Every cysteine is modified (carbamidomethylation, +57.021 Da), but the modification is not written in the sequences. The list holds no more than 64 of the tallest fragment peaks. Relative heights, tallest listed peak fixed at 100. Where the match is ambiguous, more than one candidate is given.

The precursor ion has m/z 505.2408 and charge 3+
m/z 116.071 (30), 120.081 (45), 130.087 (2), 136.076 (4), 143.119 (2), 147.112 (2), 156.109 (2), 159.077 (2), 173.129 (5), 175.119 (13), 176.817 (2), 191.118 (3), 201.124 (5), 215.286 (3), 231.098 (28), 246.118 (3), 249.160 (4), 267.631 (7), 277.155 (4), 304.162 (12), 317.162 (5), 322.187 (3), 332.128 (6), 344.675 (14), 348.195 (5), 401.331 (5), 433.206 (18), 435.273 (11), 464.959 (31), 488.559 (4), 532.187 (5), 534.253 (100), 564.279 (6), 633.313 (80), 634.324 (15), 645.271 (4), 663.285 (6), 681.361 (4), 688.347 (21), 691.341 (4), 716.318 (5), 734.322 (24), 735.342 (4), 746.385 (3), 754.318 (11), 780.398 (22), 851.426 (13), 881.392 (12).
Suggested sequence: LSMEAMAFVTEER
Conf.: high, 99%
Competing matches: none
PTMs: none
Cleavages seen: 8 of 12
From protein: Short transient receptor potential channel 4-associated protein (TRPC4AP, Q8TEL6)
Protein's organism: Homo sapiens
Measured neutral mass: 1512.701 Da
Fragment ions: 120.08: immonium F | 173.13: a2 | 175.12: y1 | 201.12: b2 | 231.10: internal TE | 267.63: y4 2+ | 304.16: y2 | 317.16: y5 2+ | 332.13: internal MEA | 348.20: internal FVT | 433.21: y3 | 534.25: y4 | 645.27: b6-H2O | 663.29: b6 | 716.32: b7-H2O | 734.32: b7 | 780.40: y6 | 851.43: y7 | 881.39: b8

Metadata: The sample under study is from Homo sapiens. Fragmentation: HCD.